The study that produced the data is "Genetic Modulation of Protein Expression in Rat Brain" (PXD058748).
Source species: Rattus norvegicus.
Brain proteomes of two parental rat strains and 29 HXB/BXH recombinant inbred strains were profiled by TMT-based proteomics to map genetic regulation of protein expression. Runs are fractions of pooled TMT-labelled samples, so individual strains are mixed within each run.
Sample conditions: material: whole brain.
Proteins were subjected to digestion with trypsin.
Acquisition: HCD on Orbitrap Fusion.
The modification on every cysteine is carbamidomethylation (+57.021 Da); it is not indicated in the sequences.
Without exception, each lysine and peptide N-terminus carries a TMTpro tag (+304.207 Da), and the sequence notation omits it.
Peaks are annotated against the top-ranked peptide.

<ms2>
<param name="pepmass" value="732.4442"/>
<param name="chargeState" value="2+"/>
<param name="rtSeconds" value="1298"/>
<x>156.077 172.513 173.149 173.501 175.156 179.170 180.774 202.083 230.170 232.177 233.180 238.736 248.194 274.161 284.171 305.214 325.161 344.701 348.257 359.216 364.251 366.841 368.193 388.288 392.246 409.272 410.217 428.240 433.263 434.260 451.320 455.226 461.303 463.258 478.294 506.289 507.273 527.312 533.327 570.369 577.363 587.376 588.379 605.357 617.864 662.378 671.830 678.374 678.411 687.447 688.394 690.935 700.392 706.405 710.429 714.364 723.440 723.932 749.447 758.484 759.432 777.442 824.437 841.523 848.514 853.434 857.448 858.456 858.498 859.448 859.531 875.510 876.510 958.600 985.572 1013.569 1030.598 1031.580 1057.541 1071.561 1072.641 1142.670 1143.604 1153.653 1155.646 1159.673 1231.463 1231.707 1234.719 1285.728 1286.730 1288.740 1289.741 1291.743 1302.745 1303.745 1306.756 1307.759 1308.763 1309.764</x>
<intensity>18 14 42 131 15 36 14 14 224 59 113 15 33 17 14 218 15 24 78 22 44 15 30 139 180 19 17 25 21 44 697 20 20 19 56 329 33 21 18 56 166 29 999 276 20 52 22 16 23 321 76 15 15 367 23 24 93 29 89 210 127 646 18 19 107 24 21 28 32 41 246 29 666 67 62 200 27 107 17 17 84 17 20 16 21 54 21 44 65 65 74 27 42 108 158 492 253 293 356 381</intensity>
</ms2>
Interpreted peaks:
tag ion	305.21
a1	364.25
b1	392.25
y1	451.32
a2	478.29
b2	506.29
y2-H2O	570.37
a3	577.36
y2	588.38
b3	605.36
a4	678.41
y3	687.45
b4-H2O	688.39
b4	706.41
parent-H2O(2+)	723.44
parent-NH3(2+)	723.93
a5	749.45
y4	758.48
b5-H2O	759.43
b5	777.44
y5-H2O	841.52
a6	848.51
b6-H2O	858.50
y5	859.53
b6	876.51
y6	958.60
a7	985.57
b7	1013.57
y7	1072.64
Possible sequences:
  SNVTAVHK (confidence 99%)
Mods: only the fixed ones
Chemical formula: C52[13C]14H112N14[15N]4O18
Mass error: -1.0 ppm
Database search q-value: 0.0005
Taxon: Rattus norvegicus
Neutral mass: 1462.874 Da